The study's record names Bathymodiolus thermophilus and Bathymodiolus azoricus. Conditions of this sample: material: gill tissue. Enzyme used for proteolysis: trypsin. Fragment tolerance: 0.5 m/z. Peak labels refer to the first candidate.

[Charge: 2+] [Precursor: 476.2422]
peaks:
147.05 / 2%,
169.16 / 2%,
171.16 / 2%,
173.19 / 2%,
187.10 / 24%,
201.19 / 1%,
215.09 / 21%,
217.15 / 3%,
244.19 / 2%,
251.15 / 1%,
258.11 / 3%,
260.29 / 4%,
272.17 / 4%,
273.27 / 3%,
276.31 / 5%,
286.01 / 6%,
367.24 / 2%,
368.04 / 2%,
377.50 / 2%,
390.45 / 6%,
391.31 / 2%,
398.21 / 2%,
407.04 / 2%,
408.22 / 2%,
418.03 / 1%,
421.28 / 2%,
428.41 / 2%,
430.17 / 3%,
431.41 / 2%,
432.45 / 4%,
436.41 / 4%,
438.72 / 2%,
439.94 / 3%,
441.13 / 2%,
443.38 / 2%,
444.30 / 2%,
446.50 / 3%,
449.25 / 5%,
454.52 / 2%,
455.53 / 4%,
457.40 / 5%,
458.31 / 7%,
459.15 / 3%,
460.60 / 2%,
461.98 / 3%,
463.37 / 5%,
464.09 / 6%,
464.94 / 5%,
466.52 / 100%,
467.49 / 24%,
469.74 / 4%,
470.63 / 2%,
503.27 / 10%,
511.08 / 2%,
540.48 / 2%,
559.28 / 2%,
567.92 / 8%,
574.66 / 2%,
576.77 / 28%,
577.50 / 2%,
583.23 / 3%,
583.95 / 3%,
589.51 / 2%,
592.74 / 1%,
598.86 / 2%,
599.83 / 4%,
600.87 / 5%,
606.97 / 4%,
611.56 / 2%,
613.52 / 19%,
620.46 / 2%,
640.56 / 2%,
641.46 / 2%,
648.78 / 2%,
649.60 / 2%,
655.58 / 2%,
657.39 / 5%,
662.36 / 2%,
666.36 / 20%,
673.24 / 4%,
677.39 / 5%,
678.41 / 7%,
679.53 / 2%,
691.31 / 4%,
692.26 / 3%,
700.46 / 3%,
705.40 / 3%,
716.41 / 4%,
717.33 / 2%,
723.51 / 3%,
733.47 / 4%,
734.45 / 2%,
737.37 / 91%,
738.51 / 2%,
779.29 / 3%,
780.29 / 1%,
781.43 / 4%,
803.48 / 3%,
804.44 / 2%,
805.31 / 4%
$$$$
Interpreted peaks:
mz,ion
187.10,a2
215.09,b2
258.11,a3
260.29,y2
449.25,b4
503.27,y4
666.36,y5
737.37,y6
738.51,y6 isotope
805.31,b7
Likeliest peptide: DVAYQDLK (prob. 98%)
Molecular formula: C42H66N10O15
Calculated monoisotopic mass: 950.4709 Da
Precursor mass error: -1.1 ppm
Intensity explained: 30%
Cleavages seen: 5 of 7
Precursor neutral mass: 950.470 Da
Order not shown by the fragments: D1-V2, Q5-D6